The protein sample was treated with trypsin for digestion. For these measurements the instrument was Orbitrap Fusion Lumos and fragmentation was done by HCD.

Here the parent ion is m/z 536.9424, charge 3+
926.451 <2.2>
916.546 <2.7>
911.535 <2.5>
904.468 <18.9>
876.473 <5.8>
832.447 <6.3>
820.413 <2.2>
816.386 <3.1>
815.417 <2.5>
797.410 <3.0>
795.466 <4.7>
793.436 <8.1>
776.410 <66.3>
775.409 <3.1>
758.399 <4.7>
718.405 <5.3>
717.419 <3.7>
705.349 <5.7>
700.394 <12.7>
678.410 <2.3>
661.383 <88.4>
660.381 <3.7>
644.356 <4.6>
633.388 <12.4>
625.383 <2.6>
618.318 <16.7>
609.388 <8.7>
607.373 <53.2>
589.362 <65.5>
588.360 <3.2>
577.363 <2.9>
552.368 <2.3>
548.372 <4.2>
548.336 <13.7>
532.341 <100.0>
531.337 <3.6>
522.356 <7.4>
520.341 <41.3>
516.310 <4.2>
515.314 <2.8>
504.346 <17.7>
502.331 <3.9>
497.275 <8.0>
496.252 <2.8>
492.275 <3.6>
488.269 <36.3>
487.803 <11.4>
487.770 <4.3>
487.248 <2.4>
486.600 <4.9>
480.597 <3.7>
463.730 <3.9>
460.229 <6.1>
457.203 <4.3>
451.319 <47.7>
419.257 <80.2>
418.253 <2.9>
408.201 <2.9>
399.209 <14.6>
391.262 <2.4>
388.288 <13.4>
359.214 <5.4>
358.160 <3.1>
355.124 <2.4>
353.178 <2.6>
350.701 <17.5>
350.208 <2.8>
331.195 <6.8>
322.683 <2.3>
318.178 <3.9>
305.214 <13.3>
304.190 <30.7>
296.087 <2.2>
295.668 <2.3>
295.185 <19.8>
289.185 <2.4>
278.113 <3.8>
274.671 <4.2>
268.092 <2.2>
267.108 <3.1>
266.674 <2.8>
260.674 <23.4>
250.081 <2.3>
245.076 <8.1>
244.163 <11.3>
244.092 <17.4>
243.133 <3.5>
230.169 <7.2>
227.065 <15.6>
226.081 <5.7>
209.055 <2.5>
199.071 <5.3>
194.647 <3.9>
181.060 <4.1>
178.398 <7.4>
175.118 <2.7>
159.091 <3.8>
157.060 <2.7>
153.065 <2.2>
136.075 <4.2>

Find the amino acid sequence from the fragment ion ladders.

With a charge of 3+, the precursor at m/z 536.9424 amounts to 1607.805 Da as a neutral molecule.

The y series goes from the C-terminus, and its starting value is water plus a proton (19.018):
y1 451.319: +432.301 = K(+304.21)
y2 618.318: +166.999 = S(+79.97)
y3 705.349: +87.031 = S
From the final y ion to the whole peptide (MH+): 903.46 = an open gap

With a proton (1.007) as the starting point, the b ladder from the N-terminus reads:
b1 419.257: +418.250 = N with the terminal +304.21
b2 532.341: +113.084 = L/I
b3 661.383: +129.042 = E
b4 776.410: +115.027 = D
b5 904.468: +128.058 = Q
The whole peptide (MH+ - H2O) lies 686.33 above the last b ion, matching an open gap

[TMTpro]-NLEDQSS[Phospho]K[TMTpro], calculated mass 1607.805 Da, is the peptide that was matched. These steps cannot tell L from I.

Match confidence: 0.99
Matched peaks: 532.341 b2 | 661.383 b3 | 419.257 b1 | 776.410 b4 | 607.373 y3-H3PO4 | 451.319 y1 | 520.341 y2-H3PO4 | 304.190 y3-H3PO4++ | 260.674 y2-H3PO4++ | 904.468 b5 | 504.346 a2 | 244.092 internal DQ | 618.318 y2 | 227.065 internal ED-H2O | 305.214 tag ion | 633.388 a3 | 245.076 internal ED | 876.473 a5 | 705.349 y3 | 758.399 b4-H2O | 644.356 b3-NH3 | 243.133 internal LE | 358.160 internal LED | 816.386 y4-NH3 | 408.201 y4-H2O++ | 515.314 b2-NH3 | 353.178 y3++ | 391.262 a1